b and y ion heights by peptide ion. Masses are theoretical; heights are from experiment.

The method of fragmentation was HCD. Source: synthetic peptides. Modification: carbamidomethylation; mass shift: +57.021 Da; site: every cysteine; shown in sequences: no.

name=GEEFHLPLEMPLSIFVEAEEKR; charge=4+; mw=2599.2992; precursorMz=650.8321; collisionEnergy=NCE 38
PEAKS
1007.516 (int. 100) [y8]
713.325 (int. 85) [b6]
761.379 (int. 71) [y6]
860.447 (int. 60) [y7]
1207.625 (int. 53) [y20²⁺]
1207.632 (int. 53) [y10]
709.388 (int. 50) [y12²⁺]
632.336 (int. 47) [y5]
1052.505 (int. 36) [b9]
600.241 (int. 29) [b5]
604.320 (int. 28) [y10²⁺]
175.119 (int. 28) [y1]
303.214 (int. 25) [y2]
923.462 (int. 22) [b8]
1120.600 (int. 22) [y9]
504.261 (int. 21) [y8²⁺]
561.299 (int. 20) [y4]
187.071 (int. 17) [b2]
432.257 (int. 14) [y3]
473.261 (int. 14) [y12³⁺]
660.862 (int. 13) [y11²⁺]
1320.716 (int. 11) [y11]
810.378 (int. 9) [b7]
774.908 (int. 8) [y13²⁺]
1183.545 (int. 7) [b10]
560.803 (int. 7) [y9²⁺]
1417.769 (int. 7) [y12]
405.693 (int. 5) [b7²⁺]
430.727 (int. 5) [y7²⁺]
//

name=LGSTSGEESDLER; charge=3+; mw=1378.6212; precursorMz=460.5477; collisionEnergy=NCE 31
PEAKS
619.305 (int. 100) [y5]
417.246 (int. 77) [y3]
175.119 (int. 65) [y1]
532.273 (int. 54) [y4]
748.347 (int. 50) [y6]
304.162 (int. 46) [y2]
171.113 (int. 24) [b2]
934.411 (int. 13) [y8]
258.145 (int. 13) [b3]
//

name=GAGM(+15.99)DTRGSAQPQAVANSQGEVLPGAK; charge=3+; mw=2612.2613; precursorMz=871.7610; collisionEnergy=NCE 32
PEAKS
372.224 (int. 100) [y4]
1048.448 (int. 73) [b11]
1170.611 (int. 31) [y12]
672.802 (int. 31) [b14²⁺]
485.308 (int. 23) [y5]
770.441 (int. 19) [y8]
637.283 (int. 16) [b13²⁺]
920.389 (int. 14) [b10]
1099.574 (int. 14) [y11]
524.727 (int. 13) [b11²⁺]
1269.680 (int. 10) [y13]
783.418 (int. 9) [y16²⁺]
275.171 (int. 8) [y3]
1340.717 (int. 8) [y14]
147.113 (int. 8) [y1]
460.698 (int. 7) [b10²⁺]
722.336 (int. 7) [b15²⁺]
898.499 (int. 5) [y9]
584.377 (int. 5) [y6]
1443.665 (int. 4) [b15]
1344.596 (int. 4) [b14]
757.854 (int. 4) [b16²⁺]
573.254 (int. 4) [b12²⁺]
186.087 (int. 3) [b3]
//

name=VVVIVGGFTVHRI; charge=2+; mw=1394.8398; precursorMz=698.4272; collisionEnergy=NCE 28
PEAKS
886.489 (int. 100) [y8]
985.558 (int. 73) [y9]
298.213 (int. 61) [b3]
411.297 (int. 46) [b4]
599.359 (int. 41) [y11²⁺]
199.144 (int. 39) [b2]
1098.642 (int. 35) [y10]
549.825 (int. 23) [y10²⁺]
829.468 (int. 22) [y7]
1197.710 (int. 22) [y11]
132.102 (int. 10) [y1]
493.283 (int. 9) [y9²⁺]
//

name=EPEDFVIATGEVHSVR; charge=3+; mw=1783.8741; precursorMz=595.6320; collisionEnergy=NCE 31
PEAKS
478.251 (int. 100) [y9²⁺]
534.793 (int. 78) [y10²⁺]
442.733 (int. 76) [y8²⁺]
955.496 (int. 53) [y9]
884.458 (int. 46) [y8]
498.278 (int. 42) [y4]
783.411 (int. 41) [y7]
584.328 (int. 31) [y11²⁺]
392.209 (int. 27) [y7²⁺]
361.219 (int. 26) [y3]
597.347 (int. 23) [y5]
1068.580 (int. 15) [y10]
175.119 (int. 11) [y1]
726.389 (int. 10) [y6]
249.643 (int. 9) [y4²⁺]
299.177 (int. 9) [y5²⁺]
657.862 (int. 8) [y12²⁺]
715.375 (int. 5) [y13²⁺]
717.309 (int. 4) [b6]
227.103 (int. 4) [b2]
274.187 (int. 4) [y2]
779.897 (int. 3) [y14²⁺]
363.698 (int. 3) [y6²⁺]
618.241 (int. 2) [b5]
1167.648 (int. 2) [y11]
830.393 (int. 2) [b7]
471.172 (int. 1) [b4]
//

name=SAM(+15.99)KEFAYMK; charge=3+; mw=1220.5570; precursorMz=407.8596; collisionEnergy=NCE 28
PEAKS
147.113 (int. 100) [y1]
278.153 (int. 55) [y2]
512.254 (int. 54) [y4]
532.251 (int. 53) [y8²⁺]
441.217 (int. 53) [y3]
159.076 (int. 40) [b2]
788.365 (int. 32) [y6]
659.322 (int. 32) [y5]
567.770 (int. 24) [y9²⁺]
563.249 (int. 18) [b5]
916.460 (int. 17) [y7]
458.733 (int. 14) [y7²⁺]
781.355 (int. 8) [b7]
434.207 (int. 4) [b4]
306.112 (int. 4) [b3]
256.630 (int. 3) [y4²⁺]
//

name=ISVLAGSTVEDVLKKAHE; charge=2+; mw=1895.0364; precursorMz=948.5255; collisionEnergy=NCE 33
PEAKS
300.192 (int. 100) [b3]
1412.738 (int. 70) [y13]
285.119 (int. 68) [y2]
1483.775 (int. 58) [y14]
201.123 (int. 49) [b2]
612.346 (int. 44) [y5]
484.251 (int. 43) [y4]
1068.568 (int. 36) [y9]
798.933 (int. 35) [y15²⁺]
725.430 (int. 33) [y6]
939.526 (int. 32) [y8]
742.391 (int. 31) [y14²⁺]
824.499 (int. 29) [y7]
356.156 (int. 26) [y3]
1167.637 (int. 25) [y10]
1268.684 (int. 25) [y11]
1355.717 (int. 23) [y12]
413.276 (int. 19) [b4]
706.873 (int. 18) [y13²⁺]
1596.859 (int. 15) [y15]
848.467 (int. 12) [y16²⁺]
891.983 (int. 11) [y17²⁺]
874.999 (int. 9) [b17²⁺]
678.362 (int. 6) [y12²⁺]
634.846 (int. 6) [y11²⁺]
1072.552 (int. 5) [b11]
484.313 (int. 5) [b5]
729.414 (int. 4) [b8]
1611.932 (int. 4) [b16]
148.060 (int. 3) [y1]
1540.895 (int. 3) [b15]
541.334 (int. 3) [b6]
628.366 (int. 3) [b7]
//

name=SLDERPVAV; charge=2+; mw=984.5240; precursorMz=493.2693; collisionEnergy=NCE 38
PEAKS
785.415 (int. 100) [y7]
670.388 (int. 55) [y6]
118.086 (int. 21) [y1]
201.123 (int. 20) [b2]
189.123 (int. 14) [y2]
601.294 (int. 13) [b5]
541.346 (int. 13) [y5]
385.245 (int. 10) [y4]
797.415 (int. 7) [b7]
868.452 (int. 7) [b8]
316.150 (int. 4) [b3]
698.347 (int. 3) [b6]
898.499 (int. 2) [y8]
349.677 (int. 2) [b6²⁺]
445.193 (int. 1) [b4]
301.151 (int. 1) [b5²⁺]
288.192 (int. 1) [y3]
//

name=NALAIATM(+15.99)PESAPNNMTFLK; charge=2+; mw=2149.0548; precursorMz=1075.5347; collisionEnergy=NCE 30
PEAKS
370.208 (int. 100) [b4]
1348.657 (int. 95) [y12]
299.171 (int. 88) [b3]
964.492 (int. 70) [y8]
483.293 (int. 22) [b5]
1122.561 (int. 21) [y10]
186.087 (int. 20) [b2]
1035.529 (int. 16) [y9]
260.197 (int. 11) [y2]
554.330 (int. 11) [b6]
508.313 (int. 10) [y4]
753.396 (int. 6) [y6]
1596.740 (int. 6) [y14]
655.377 (int. 5) [b7]
147.113 (int. 5) [y1]
407.265 (int. 5) [y3]
1667.777 (int. 5) [y15]
639.353 (int. 4) [y5]
1251.604 (int. 4) [y11]
798.873 (int. 4) [y14²⁺]
//

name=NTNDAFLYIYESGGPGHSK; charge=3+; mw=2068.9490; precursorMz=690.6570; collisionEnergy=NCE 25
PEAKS
927.936 (int. 100) [y17²⁺]
1018.459 (int. 60) [y10]
216.098 (int. 59) [b2]
870.915 (int. 52) [y16²⁺]
855.396 (int. 52) [y9]
726.353 (int. 47) [y8]
777.883 (int. 46) [y14²⁺]
704.349 (int. 44) [y13²⁺]
813.402 (int. 36) [y15²⁺]
639.321 (int. 35) [y7]
509.733 (int. 28) [y10²⁺]
1131.543 (int. 27) [y11]
147.113 (int. 15) [y1]
978.460 (int. 14) [y18²⁺]
647.807 (int. 13) [y12²⁺]
234.145 (int. 8) [y2]
//